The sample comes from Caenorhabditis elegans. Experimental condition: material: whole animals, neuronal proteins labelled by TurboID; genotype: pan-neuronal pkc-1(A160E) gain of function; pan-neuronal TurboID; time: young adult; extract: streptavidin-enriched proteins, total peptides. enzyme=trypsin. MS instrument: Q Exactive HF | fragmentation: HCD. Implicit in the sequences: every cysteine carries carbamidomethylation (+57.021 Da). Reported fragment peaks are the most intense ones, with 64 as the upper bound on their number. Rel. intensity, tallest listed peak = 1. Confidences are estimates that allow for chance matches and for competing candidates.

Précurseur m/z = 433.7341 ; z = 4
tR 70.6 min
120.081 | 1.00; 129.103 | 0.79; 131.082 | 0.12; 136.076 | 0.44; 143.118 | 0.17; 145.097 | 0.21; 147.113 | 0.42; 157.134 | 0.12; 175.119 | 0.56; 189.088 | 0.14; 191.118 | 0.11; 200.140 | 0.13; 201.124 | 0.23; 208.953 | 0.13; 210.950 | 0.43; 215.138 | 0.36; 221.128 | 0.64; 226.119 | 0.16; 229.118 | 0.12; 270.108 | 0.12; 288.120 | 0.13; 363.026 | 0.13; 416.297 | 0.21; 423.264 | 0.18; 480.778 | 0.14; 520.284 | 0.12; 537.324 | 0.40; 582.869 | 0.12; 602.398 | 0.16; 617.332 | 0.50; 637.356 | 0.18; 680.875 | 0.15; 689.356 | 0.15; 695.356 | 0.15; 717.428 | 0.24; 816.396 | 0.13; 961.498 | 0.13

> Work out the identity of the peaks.
  175.119 y1
  537.324 y9++
  215.138 a2
  717.428 y6
  416.297 y3
  423.264 y7++
  637.356 y11++
  602.398 y5
  680.875 y12++
  480.778 y8++
  200.140 y3-NH3++
  288.120 int ESA
  270.108 int ESA-H2O

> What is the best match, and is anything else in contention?
IEESAEIDKDSVIKR
Reliability: very high
Alternative assignments: none